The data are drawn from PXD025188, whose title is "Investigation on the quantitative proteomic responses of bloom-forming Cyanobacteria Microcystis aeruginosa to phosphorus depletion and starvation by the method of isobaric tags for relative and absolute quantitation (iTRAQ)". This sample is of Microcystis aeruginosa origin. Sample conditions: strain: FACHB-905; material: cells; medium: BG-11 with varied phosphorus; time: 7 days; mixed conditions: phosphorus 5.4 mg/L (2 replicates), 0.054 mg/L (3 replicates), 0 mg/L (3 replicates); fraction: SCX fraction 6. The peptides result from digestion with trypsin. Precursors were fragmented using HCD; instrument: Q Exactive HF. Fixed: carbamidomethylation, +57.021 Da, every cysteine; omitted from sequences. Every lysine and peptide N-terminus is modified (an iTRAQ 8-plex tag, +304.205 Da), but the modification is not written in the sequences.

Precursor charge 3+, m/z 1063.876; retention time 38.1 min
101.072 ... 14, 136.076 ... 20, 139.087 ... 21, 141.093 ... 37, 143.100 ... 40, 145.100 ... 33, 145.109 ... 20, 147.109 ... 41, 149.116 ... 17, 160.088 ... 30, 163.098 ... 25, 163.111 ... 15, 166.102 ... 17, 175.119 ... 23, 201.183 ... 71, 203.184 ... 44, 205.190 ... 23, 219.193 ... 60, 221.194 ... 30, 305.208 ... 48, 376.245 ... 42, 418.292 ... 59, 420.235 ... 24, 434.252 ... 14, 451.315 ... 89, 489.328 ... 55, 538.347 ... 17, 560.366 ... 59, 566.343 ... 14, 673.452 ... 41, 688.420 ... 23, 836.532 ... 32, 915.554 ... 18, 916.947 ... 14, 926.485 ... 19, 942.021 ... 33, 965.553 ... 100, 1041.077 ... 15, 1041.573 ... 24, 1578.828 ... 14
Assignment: AIAQVGAISAGNDDEVGQM(+15.99)IASAMDK via the M+3 peak (50%) or AIAQVGAISAGN(+0.98)DDEVGQM(+15.99)IASAMDK via the M+2 peak (30%) or AIAQVGAISAGNDDEVGQ(+0.98)M(+15.99)IASAMDK via the M+2 peak (5%)
From protein: Chaperonin GroEL (groEL1, B0JUI2); Taxon: Microcystis aeruginosa
Peaks accounted for, taking the likeliest candidate: imm. Q 101.072; cleaved tag 305.208; b1 376.245; y1 451.315; b2 489.328; b3 560.366; y2 566.343; b4 688.420; b7 915.554; y6 926.485